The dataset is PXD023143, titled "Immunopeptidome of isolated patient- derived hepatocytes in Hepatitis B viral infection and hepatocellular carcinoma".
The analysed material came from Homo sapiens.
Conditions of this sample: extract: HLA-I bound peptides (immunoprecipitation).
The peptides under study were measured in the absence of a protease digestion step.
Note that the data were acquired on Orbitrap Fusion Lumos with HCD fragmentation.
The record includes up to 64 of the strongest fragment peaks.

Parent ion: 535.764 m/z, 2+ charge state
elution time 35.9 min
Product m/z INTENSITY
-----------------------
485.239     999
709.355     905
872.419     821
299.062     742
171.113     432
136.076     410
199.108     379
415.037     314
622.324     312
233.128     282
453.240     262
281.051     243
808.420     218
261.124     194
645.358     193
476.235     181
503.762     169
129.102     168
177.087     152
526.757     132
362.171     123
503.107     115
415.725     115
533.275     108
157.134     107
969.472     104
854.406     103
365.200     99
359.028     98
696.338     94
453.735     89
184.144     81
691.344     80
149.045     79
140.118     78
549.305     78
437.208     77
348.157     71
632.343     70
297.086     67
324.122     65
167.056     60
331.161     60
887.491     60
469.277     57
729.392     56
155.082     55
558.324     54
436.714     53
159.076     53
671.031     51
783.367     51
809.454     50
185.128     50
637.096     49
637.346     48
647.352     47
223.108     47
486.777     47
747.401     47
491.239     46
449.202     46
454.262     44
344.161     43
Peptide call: TPYSGKLM[Oxidation]SA
P(correct): 99%
PTMs: oxidation on M8
Explained intensity: 69%
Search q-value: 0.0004
From protein: Proteasome adapter and scaffold protein ECM29 (ECPAS, Q5VYK3)
Protein positions: 1395-1404
Observed mass: 1069.513 Da
Stretches of unproven order: G5-K6
Peak assignments: imm Y 136.08; y2-18 159.08; a2 171.11; y2 177.09; b2 199.11; internal PY-28 233.13; internal PY 261.12; y3 324.12; b3-18 344.16; internal PYS 348.16; b3 362.17; b7-18^2 365.20; y8^2 436.71; y4 437.21; b4 449.20; y9-64^2 453.24; y9-18^2 476.24; y9^2 485.24; b9^2 491.24; prec-64^2 503.76; prec-18^2 526.76; internal PYSGK 533.28; y6-64 558.32; y6 622.32; y7-64 645.36; y7-18 691.34; y7 709.36; b7-18 729.39; b7 747.40; y8-64 808.42; y8-18 854.41; y8 872.42; y9 969.47